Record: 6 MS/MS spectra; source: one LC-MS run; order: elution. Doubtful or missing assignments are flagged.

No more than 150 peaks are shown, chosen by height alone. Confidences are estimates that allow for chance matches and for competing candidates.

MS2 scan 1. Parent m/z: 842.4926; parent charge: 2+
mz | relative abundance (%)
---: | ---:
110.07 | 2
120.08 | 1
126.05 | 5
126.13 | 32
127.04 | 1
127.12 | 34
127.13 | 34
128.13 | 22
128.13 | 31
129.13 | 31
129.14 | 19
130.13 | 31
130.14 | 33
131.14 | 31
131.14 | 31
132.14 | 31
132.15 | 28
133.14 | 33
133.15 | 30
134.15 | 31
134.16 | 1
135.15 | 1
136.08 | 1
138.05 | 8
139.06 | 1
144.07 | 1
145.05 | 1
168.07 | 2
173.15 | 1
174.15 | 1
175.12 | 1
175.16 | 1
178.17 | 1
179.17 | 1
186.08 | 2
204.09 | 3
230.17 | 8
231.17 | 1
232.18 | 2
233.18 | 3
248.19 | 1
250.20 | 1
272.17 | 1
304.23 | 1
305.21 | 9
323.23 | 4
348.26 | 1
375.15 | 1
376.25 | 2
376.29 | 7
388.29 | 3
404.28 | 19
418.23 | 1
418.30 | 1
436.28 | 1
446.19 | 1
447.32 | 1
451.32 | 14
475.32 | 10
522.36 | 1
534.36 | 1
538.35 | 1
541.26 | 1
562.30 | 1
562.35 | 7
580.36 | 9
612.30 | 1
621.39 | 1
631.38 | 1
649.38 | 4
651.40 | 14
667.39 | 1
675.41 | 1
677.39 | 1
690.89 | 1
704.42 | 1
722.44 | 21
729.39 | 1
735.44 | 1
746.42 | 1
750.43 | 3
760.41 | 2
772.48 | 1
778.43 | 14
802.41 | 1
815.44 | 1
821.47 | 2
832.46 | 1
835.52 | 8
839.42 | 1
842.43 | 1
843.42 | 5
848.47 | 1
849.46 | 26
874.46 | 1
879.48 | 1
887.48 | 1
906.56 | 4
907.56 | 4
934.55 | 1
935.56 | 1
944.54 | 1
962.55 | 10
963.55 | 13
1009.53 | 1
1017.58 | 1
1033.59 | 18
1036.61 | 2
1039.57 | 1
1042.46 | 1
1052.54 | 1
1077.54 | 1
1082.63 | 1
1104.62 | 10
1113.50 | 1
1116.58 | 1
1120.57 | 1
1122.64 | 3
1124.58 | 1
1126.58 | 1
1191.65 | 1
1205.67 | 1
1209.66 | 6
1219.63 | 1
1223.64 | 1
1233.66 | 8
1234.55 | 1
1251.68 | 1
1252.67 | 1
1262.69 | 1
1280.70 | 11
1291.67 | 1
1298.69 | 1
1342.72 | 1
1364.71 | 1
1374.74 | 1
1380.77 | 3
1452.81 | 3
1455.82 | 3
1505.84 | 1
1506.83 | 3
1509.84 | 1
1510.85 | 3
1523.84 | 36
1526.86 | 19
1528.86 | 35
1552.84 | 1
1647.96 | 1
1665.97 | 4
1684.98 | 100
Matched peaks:
y1 +K(+304.21): 451.32
y2 +E: 580.36
y3 +A: 651.40
y4 +A: 722.44
y5 +I: 835.52
y6 +A: 906.56
y8 +SE: 1122.64
y9 +S: 1209.66
y10 +A: 1280.70
b1 +(+304.21)-V: 404.28
b2 +A: 475.32
b3 +S: 562.35
b4 +S: 649.38
b5 +E: 778.43
b6 +A: 849.46
b7 +I: 962.55
b8 +A: 1033.59
b9 +A: 1104.62
b10 +E: 1233.66
y4-H2O: 704.42
y7-H2O: 1017.58
y9-H2O: 1191.65
y10-H2O: 1262.69
b4-H2O: 631.38
b5-H2O: 760.41
b7-H2O: 944.54
a1: 376.29
a2: 447.32
a3: 534.36
a4: 621.39
a5: 750.43
a6: 821.47
a7: 934.55
a10: 1205.67
internal ASSE: 375.15
tag ion: 305.21
reporter: 126.13
reporter: 127.12
reporter: 127.13
reporter: 128.13
reporter: 128.13
reporter: 129.13
reporter: 129.14
reporter: 130.13
reporter: 130.14
reporter: 131.14
reporter: 131.14
reporter: 132.14
reporter: 132.15
reporter: 133.14
reporter: 133.15
reporter: 134.15
reporter: 134.16
reporter: 135.15
Proposed peptides:
- (+304.21)-VASSEAIAAEK(+304.21) (very high)
Formula: C61[13C]14H128N14[15N]4O24

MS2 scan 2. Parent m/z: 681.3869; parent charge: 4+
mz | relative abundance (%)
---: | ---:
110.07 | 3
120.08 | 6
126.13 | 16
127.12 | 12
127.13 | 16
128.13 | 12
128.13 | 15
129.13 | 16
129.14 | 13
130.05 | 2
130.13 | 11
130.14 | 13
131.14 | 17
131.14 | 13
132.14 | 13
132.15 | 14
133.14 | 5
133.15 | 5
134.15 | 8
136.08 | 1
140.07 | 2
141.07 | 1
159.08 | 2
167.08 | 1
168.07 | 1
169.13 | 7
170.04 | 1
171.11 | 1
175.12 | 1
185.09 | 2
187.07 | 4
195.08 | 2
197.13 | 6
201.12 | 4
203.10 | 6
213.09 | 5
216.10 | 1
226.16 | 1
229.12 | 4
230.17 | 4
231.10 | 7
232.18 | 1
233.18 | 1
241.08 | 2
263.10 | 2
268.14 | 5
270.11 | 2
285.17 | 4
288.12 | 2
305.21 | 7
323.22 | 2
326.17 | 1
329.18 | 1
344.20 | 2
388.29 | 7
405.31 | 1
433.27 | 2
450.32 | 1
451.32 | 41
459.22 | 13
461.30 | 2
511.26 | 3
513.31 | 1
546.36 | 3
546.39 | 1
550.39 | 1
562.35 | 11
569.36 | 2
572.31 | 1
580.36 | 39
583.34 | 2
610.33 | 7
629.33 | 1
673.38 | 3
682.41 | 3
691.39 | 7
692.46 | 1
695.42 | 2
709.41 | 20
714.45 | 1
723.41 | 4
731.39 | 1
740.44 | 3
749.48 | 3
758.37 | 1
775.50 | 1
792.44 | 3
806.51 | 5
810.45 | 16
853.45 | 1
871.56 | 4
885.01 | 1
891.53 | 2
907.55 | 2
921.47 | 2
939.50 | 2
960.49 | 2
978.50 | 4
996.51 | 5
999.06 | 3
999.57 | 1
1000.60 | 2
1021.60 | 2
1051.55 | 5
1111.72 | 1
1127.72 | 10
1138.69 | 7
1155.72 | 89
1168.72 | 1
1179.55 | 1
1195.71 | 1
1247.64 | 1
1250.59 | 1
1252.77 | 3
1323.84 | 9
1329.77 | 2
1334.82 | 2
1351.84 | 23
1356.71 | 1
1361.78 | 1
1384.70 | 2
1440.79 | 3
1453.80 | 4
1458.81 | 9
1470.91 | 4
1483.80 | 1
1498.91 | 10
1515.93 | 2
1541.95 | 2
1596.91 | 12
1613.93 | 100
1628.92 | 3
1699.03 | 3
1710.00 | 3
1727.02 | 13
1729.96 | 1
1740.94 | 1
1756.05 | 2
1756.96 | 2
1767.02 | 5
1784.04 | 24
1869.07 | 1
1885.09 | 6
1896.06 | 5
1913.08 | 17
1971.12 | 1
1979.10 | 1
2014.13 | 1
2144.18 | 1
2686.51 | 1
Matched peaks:
y1 +K(+304.21): 451.32
y1++: 226.16
y2 +E: 580.36
y3 +E: 709.41
y4 +T: 810.45
y5 +E: 939.50
y6 +G: 996.51
b2 +QR: 285.17
b4 +PE: 511.26
b5 +V: 610.33
b6 +I: 723.41
b7 +K(+304.21): 1155.72
b8 +P: 1252.77
b9 +V: 1351.84
b10 +F: 1498.91
b11 +D: 1613.93
b12 +L: 1727.02
b13 +G: 1784.04
b14 +E: 1913.08
b15 +T: 2014.13
y2-H2O: 562.35
y3-H2O: 691.39
y4-H2O: 792.44
y6-H2O: 978.50
b2-NH3: 268.14
b7-NH3: 1138.69
b7-H2O++: 569.36
b9-NH3: 1334.82
b11-NH3: 1596.91
b12-NH3: 1710.00
b13-NH3: 1767.02
b14-NH3: 1896.06
b15-NH3++: 999.06
a6: 695.42
a7: 1127.72
a9: 1323.84
a10: 1470.91
a13: 1756.05
a14: 1885.09
internal GE-CO: 159.08
internal PV-CO: 169.13
internal LG: 171.11
internal GE: 187.07
internal PV: 197.13
internal EV-CO: 201.12
internal ET-CO: 203.10
internal ET-H2O: 213.09
internal EV: 229.12
internal ET: 231.10
internal FD: 263.10
internal GET-H2O: 270.11
internal GET: 288.12
internal PEV: 326.17
internal PVF: 344.20
internal PVFD: 459.22
internal IK(+304.21): 546.39
internal PVFDL: 572.31
internal PVFDLG: 629.33
internal PEVIK(+304.21): 871.56
imm F: 120.08
tag ion: 305.21
reporter: 126.13
reporter: 127.12
reporter: 127.13
reporter: 128.13
reporter: 128.13
reporter: 129.13
reporter: 129.14
reporter: 130.13
reporter: 130.14
reporter: 131.14
reporter: 131.14
reporter: 132.14
reporter: 132.15
reporter: 133.14
reporter: 133.15
reporter: 134.15
b15-NH3++ isotope: 999.57
Proposed peptides:
- QRPEVIK(+304.21)PVFDLGETEEK(+304.21) (very high)
Formula: C110[13C]14H202N26[15N]4O37

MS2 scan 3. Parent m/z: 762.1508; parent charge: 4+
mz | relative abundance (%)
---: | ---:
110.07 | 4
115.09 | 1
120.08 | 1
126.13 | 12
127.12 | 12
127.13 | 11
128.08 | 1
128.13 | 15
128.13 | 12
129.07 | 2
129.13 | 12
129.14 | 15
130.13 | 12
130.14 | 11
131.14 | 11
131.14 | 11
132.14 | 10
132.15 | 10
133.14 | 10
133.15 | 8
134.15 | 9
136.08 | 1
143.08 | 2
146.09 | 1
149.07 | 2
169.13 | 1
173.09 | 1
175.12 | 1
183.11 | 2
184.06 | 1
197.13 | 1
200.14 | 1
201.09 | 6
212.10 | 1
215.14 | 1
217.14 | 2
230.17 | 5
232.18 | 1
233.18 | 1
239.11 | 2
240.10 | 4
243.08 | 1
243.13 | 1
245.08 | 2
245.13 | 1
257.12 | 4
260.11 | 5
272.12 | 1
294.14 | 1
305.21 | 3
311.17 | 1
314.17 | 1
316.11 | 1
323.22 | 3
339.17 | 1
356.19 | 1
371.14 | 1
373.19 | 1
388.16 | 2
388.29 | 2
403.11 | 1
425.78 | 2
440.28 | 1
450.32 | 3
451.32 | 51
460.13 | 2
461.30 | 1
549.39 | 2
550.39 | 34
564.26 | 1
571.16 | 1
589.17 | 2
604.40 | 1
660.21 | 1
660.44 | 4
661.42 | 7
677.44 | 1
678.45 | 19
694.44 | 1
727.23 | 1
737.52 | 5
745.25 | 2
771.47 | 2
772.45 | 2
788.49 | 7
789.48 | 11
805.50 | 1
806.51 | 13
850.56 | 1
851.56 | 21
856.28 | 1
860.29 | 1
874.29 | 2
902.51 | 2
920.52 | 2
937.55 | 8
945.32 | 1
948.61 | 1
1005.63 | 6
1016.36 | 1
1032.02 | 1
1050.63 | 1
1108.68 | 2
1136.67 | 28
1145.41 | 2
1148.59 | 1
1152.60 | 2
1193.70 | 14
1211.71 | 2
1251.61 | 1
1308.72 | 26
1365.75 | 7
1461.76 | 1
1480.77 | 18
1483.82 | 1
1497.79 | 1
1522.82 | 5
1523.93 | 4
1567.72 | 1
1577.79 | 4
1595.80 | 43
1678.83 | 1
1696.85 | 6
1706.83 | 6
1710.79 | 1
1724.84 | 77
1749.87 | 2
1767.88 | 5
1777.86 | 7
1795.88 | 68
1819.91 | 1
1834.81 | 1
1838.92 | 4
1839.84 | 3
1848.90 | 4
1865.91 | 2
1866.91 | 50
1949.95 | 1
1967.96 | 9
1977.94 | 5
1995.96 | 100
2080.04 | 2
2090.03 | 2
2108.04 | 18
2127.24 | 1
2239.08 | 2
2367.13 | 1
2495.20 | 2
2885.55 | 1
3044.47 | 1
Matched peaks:
y1 +K(+304.21): 451.32
y2 +V: 550.39
y3 +Q: 678.45
y4 +Q: 806.51
y5 +M: 937.55
y6 +L: 1050.63
b1 +(+304.21)-K(+304.21): 737.52
b2 +N: 851.56
b3 +P: 948.61
b4 +G: 1005.63
b5 +M: 1136.67
b6 +G: 1193.70
b7 +N(+0.98): 1308.72
b8 +G: 1365.75
b9 +D: 1480.77
b10 +D: 1595.80
b11 +E: 1724.84
b12 +A: 1795.88
b13 +A: 1866.91
b14 +E: 1995.96
y3-H2O: 660.44
y3-NH3: 661.42
y4-H2O: 788.49
y4-NH3: 789.48
y5-NH3: 920.52
b10-H2O: 1577.79
b11-H2O: 1706.83
b12-H2O: 1777.86
b13-H2O: 1848.90
b14-H2O: 1977.94
a5: 1108.68
a11: 1696.85
a12: 1767.88
a13: 1838.92
a14: 1967.96
internal AA-CO: 115.09
internal AA: 143.08
internal EA-CO: 173.09
internal EA: 201.09
internal NP: 212.10
internal EL-CO: 215.14
internal LM-CO: 217.14
internal EL: 243.13
internal DE: 245.08
internal LM: 245.13
internal QQ: 257.12
internal MQ: 260.11
internal EAA: 272.12
internal AEL: 314.17
internal DEA: 316.11
internal QQV: 356.19
internal LMQ: 373.19
internal MQQ: 388.16
internal N(+0.98)GDD: 403.11
tag ion: 305.21
reporter: 126.13
reporter: 127.12
reporter: 127.13
reporter: 128.13
reporter: 128.13
reporter: 129.13
reporter: 129.14
reporter: 130.13
reporter: 130.14
reporter: 131.14
reporter: 131.14
reporter: 132.14
reporter: 132.15
reporter: 133.14
reporter: 133.15
reporter: 134.15
Proposed peptides:
- (+304.21)-K(+304.21)NPGMGN(+0.98)GDDEAAELMQQVK(+304.21) (very high)
Formula: C110[13C]21H216N28[15N]6O43S2

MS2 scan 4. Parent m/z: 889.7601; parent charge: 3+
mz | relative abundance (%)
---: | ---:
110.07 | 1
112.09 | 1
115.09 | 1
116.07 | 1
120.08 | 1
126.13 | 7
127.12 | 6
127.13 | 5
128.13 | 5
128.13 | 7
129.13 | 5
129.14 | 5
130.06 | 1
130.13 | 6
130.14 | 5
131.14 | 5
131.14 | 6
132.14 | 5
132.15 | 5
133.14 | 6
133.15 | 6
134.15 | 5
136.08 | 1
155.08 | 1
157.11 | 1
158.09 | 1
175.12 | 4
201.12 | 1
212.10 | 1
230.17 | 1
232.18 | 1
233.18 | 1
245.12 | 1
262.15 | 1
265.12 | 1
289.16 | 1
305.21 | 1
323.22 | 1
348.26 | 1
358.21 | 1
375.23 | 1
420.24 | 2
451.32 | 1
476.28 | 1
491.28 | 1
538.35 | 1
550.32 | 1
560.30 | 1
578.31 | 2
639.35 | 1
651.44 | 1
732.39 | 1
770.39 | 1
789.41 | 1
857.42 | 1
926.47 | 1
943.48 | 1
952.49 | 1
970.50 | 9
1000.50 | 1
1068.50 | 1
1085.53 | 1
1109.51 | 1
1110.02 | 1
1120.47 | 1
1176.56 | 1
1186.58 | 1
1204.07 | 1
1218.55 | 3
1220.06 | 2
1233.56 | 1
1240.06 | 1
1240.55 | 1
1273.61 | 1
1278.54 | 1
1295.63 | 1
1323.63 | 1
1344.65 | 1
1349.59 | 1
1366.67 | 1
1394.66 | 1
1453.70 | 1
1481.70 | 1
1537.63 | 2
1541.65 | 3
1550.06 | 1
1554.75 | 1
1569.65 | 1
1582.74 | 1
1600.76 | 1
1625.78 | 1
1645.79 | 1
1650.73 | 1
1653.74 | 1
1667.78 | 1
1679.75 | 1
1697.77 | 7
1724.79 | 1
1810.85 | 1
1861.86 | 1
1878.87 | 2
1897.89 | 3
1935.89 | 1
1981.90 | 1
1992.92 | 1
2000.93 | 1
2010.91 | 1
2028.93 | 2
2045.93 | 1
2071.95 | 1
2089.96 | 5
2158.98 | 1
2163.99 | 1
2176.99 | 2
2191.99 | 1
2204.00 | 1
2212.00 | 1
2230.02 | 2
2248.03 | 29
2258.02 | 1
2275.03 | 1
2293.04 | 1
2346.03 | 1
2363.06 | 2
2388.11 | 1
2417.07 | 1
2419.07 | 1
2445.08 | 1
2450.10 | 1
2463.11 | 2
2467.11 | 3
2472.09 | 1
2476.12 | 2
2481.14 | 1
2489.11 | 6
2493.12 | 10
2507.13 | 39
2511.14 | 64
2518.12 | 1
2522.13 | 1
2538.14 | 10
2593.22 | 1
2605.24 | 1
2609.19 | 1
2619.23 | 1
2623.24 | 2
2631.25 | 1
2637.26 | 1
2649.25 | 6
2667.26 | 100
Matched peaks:
y1 +R: 175.12
y2 +S: 262.15
y3 +L: 375.23
y4 +T: 476.28
y5 +Y: 639.35
y6 +M: 770.39
y7 +S: 857.42
y8 +I: 970.50
y15: 1667.78
y16 +G: 1724.79
y18 +PG: 1878.87
y19 +G: 1935.89
y20 +G: 1992.92
y21 +P: 2089.96
y22 +S: 2176.99
y23 +A: 2248.03
b1 +(+304.21)-D: 420.24
b2 +A: 491.28
b3 +S: 578.31
b5 +PG: 732.39
b6 +G: 789.41
b8 +PG: 943.48
b9 +G: 1000.50
b16: 1697.77
b17 +I: 1810.85
b18 +S: 1897.89
b19 +M: 2028.93
b20 +Y: 2191.99
b21 +T: 2293.04
y1-H2O: 157.11
y1-NH3: 158.09
y2-NH3: 245.12
y3-NH3: 358.21
y8-H2O: 952.49
y12-NH3: 1349.59
y15-NH3: 1650.73
y21-H2O: 2071.95
y22-H2O: 2158.98
y23-H2O: 2230.02
b3-H2O: 560.30
b16-H2O: 1679.75
b19-H2O: 2010.91
b21-H2O: 2275.03
b22-H2O: 2388.11
a3: 550.32
a19: 2000.93
a20: 2163.99
parent: 2667.26
internal PGG: 212.10
imm R-NH3: 112.09
imm F: 120.08
imm Y: 136.08
tag ion: 305.21
reporter: 126.13
reporter: 127.12
reporter: 127.13
reporter: 128.13
reporter: 128.13
reporter: 129.13
reporter: 129.14
reporter: 130.13
reporter: 130.14
reporter: 131.14
reporter: 131.14
reporter: 132.14
reporter: 132.15
reporter: 133.14
reporter: 133.15
reporter: 134.15
Proposed peptides:
- (+304.21)-DASPGGPGGPGFASTDISMYTLSR with a sodium ion in place of a proton (+21.982 Da) (unlocalised) (low)

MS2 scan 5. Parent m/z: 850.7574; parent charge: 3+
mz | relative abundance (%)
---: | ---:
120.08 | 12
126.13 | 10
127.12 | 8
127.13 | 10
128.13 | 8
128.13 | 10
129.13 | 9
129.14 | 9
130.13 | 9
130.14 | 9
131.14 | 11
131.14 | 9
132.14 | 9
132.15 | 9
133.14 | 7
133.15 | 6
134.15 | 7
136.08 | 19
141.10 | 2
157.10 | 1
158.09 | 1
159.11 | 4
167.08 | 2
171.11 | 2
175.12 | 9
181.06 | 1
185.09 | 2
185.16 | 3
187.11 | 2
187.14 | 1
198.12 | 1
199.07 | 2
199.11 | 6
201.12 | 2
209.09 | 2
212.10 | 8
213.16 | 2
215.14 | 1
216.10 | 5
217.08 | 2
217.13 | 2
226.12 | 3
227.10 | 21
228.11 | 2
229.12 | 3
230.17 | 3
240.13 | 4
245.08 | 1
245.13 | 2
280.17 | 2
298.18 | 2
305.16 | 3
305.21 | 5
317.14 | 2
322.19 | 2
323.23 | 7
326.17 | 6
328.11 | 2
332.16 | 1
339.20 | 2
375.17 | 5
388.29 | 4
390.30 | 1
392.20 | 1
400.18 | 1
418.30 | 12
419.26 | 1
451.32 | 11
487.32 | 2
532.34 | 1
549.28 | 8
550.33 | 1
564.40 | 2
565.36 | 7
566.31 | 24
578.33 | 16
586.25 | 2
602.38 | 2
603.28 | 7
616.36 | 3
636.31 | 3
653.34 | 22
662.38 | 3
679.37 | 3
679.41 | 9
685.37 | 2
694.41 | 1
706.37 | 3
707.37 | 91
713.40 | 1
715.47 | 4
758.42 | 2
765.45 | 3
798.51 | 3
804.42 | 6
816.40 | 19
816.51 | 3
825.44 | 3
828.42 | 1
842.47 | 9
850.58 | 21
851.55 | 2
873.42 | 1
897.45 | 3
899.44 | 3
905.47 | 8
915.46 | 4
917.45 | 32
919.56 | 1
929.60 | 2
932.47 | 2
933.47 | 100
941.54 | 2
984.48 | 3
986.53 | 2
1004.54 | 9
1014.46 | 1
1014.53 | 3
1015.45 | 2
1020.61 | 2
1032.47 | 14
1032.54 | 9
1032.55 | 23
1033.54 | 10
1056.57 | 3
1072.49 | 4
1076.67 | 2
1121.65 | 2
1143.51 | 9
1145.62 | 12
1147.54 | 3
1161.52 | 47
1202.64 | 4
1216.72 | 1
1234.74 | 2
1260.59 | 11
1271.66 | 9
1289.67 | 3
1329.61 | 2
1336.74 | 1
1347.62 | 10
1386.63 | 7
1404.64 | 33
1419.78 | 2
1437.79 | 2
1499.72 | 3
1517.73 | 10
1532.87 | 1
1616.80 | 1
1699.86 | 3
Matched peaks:
y1 +R: 175.12
y2 +F: 322.19
y4 +PF: 566.31
y5 +S: 653.34
y6 +Y: 816.40
y7 +T: 917.45
y8 +D: 1032.47
y9 +E: 1161.52
y10 +V: 1260.59
y11 +S: 1347.62
y12 +G: 1404.64
y13 +L: 1517.73
y14 +V: 1616.80
y15++ +E: 873.42
b1 +(+304.21)-L: 418.30
b2 +C(+57.02): 578.33
b3 +E: 707.37
b4 +P: 804.42
b5 +E: 933.47
b6 +V: 1032.54
b7 +L: 1145.62
b8 +G: 1202.64
b9 +S: 1289.67
y1-NH3: 158.09
y2-NH3: 305.16
y4-NH3: 549.28
y5-NH3: 636.31
y7-H2O: 899.44
y8-H2O: 1014.46
y8-NH3: 1015.45
y9-H2O: 1143.51
y11-H2O: 1329.61
y12-H2O: 1386.63
y13-H2O: 1499.72
b5-H2O: 915.46
b6-H2O: 1014.53
b9-H2O: 1271.66
a1: 390.30
a2: 550.33
a3: 679.37
a5: 905.47
a6: 1004.54
internal SP-CO: 157.10
internal SV-CO: 159.11
internal SP-H2O: 167.08
internal LG: 171.11
internal SP: 185.09
internal VL-CO: 185.16
internal SV: 187.11
internal DT-H2O: 199.07
internal EP-CO: 199.11
internal EV-CO: 201.12
internal EP-H2O: 209.09
internal VL: 213.16
internal DT: 217.08
internal PF-CO: 217.13
internal EP: 227.10
internal EV: 229.12
internal ED: 245.08
internal PF: 245.13
internal PEV: 326.17
internal SPF: 332.16
internal PFF: 392.20
imm F: 120.08
imm Y: 136.08
tag ion: 305.21
reporter: 126.13
reporter: 127.12
reporter: 127.13
reporter: 128.13
reporter: 128.13
reporter: 129.13
reporter: 129.14
reporter: 130.13
reporter: 130.14
reporter: 131.14
reporter: 131.14
reporter: 132.14
reporter: 132.15
reporter: 133.14
reporter: 133.15
reporter: 134.15
internal EP isotope: 228.11
b6 isotope: 1033.54
Proposed peptides:
- (+304.21)-LC(+57.02)EPEVLGSVEDTYSPFFR via the M+1 peak (very high)
Formula: C109[13C]7H174N24[15N]2O36S

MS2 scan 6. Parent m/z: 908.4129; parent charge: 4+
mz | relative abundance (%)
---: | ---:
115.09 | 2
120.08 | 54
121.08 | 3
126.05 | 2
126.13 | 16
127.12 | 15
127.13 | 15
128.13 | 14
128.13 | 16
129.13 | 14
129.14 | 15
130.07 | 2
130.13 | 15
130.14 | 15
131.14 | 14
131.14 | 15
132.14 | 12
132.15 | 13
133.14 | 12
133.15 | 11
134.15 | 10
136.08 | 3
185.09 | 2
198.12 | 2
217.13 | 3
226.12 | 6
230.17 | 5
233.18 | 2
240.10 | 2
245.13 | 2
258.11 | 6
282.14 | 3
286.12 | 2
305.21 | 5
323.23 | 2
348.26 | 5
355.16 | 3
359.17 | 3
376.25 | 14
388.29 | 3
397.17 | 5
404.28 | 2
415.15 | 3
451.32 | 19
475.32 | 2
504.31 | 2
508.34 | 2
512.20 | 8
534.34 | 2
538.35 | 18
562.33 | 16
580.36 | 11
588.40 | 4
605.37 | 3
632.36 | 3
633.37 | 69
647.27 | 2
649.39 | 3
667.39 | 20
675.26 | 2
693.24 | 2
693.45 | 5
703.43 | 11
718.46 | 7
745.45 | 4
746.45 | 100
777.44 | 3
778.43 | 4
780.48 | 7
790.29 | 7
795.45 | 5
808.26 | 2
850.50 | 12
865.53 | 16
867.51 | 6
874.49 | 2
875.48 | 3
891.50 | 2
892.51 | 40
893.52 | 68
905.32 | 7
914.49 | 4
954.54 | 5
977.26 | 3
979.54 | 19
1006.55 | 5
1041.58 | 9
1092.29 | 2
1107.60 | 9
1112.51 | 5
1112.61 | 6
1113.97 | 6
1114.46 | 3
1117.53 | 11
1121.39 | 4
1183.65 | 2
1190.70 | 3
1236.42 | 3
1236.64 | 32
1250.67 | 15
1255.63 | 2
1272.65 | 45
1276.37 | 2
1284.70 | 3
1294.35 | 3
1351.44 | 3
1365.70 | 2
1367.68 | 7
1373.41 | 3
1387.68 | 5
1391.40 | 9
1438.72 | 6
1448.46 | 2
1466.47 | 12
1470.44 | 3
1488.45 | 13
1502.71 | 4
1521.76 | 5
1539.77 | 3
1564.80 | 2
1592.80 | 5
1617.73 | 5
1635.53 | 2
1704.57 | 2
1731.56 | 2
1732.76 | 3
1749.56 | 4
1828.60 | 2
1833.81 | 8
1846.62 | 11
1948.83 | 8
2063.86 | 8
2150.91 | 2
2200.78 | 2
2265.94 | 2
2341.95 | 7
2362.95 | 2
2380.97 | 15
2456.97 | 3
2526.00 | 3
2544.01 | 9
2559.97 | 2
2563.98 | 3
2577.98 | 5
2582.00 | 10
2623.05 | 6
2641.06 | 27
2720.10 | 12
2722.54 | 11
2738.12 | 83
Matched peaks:
y1 +K(+304.21): 451.32
y2 +S: 538.35
y3 +E: 667.39
y4 +Q: 795.45
y5 +P: 892.51
y6 +N: 1006.55
y8 +PF: 1250.67
y9 +D: 1365.70
y10 +D(+21.98): 1502.71
y11 +D: 1617.73
y12 +D: 1732.76
y13 +T: 1833.81
y14 +D: 1948.83
y15 +D: 2063.86
y16++ +Y: 1113.97
y17 +D: 2341.95
y18 +D: 2456.97
y19 +S: 2544.01
y20 +P: 2641.06
y21 +P: 2738.12
b1 +(+304.21)-A: 376.25
b2 +W: 562.33
b3 +A: 633.37
b4 +L: 746.45
b5 +F: 893.52
b17: 2265.94
b18 +D: 2380.97
y3-H2O: 649.39
y4-H2O: 777.44
y4-NH3: 778.43
y5-H2O: 874.49
y5-NH3: 875.48
y19-H2O: 2526.00
y20-H2O: 2623.05
y21-H2O: 2720.10
b18-H2O: 2362.95
a1: 348.26
a2: 534.34
a3: 605.37
a4: 718.46
a5: 865.53
internal PS: 185.09
internal PQ-CO: 198.12
internal FP-CO: 217.13
internal PQ: 226.12
internal QE-H2O: 240.10
internal FP: 245.13
internal QE: 258.11
internal PPS: 282.14
internal PQE: 355.16
internal PFN: 359.17
internal PPSD: 397.17
internal PSDD: 415.15
internal PPSDD: 512.20
internal PPSDDY: 675.26
internal PSDDYD: 693.24
imm F: 120.08
imm Y: 136.08
tag ion: 305.21
reporter: 126.13
reporter: 127.12
reporter: 127.13
reporter: 128.13
reporter: 128.13
reporter: 129.13
reporter: 129.14
reporter: 130.13
reporter: 130.14
reporter: 131.14
reporter: 131.14
reporter: 132.14
reporter: 132.15
reporter: 133.14
reporter: 133.15
reporter: 134.15
imm F isotope: 121.08
Proposed peptides:
- (+304.21)-AWALFPPSDDYDDTDDDDPFNPQESK(+304.21) with a sodium ion in place of a proton (+21.982 Da) (unlocalised) (high)

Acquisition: Origin (species): Rattus norvegicus. The peptides come from proteins digested with trypsin. Recorded on Q Exactive HF.